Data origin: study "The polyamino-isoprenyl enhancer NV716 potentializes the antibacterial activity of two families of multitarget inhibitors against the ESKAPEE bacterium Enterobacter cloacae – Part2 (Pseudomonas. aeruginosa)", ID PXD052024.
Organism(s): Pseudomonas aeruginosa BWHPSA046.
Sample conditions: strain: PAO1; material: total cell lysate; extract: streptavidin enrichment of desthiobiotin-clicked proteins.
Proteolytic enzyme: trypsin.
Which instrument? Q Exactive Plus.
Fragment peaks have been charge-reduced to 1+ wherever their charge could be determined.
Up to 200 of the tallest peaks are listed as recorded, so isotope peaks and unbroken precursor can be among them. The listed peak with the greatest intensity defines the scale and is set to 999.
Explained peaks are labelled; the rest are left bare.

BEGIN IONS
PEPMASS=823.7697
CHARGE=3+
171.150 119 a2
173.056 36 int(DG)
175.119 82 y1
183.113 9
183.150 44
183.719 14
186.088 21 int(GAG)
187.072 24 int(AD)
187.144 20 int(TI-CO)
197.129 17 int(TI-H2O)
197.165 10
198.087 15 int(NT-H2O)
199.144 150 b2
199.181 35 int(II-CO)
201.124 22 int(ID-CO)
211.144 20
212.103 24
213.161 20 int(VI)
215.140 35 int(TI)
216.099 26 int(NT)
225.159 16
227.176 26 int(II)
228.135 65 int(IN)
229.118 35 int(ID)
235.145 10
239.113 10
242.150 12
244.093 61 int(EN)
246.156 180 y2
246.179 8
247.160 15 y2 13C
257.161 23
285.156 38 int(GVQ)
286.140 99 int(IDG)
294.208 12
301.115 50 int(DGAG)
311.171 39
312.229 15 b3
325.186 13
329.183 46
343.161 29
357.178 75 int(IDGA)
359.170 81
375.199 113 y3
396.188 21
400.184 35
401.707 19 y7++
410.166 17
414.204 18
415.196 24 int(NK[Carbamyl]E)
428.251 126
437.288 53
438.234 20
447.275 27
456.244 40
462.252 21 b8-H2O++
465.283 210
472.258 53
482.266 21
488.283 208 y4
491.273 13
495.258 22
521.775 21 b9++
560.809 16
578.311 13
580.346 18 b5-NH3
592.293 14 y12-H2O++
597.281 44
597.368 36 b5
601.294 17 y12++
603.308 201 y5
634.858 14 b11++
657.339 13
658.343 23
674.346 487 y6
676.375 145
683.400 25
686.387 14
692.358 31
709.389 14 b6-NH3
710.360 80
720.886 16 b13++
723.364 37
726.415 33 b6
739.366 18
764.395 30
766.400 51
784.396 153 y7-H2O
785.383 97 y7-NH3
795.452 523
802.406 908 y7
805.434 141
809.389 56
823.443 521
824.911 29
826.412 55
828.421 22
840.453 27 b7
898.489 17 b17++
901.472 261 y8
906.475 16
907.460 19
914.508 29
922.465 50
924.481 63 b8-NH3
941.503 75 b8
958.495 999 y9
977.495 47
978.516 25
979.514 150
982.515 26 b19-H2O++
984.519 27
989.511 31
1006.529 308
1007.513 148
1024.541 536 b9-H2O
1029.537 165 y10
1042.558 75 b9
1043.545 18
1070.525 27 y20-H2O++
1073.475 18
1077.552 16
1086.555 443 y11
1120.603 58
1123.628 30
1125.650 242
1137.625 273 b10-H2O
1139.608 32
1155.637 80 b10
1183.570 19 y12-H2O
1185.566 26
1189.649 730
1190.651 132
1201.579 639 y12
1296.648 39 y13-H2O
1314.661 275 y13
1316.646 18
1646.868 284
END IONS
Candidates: {"VVINK[Carbamyl]ENTTIIDGAGVQADIEAR": "90%"}
Modifications: carbamylation on K5
Intensity explained: 59%
Bonds covered: 20 of 22
From protein: Chaperonin GroEL (groEL, P30718)
Measured neutral mass: 2468.287 Da
Order taken from the database: N4-K5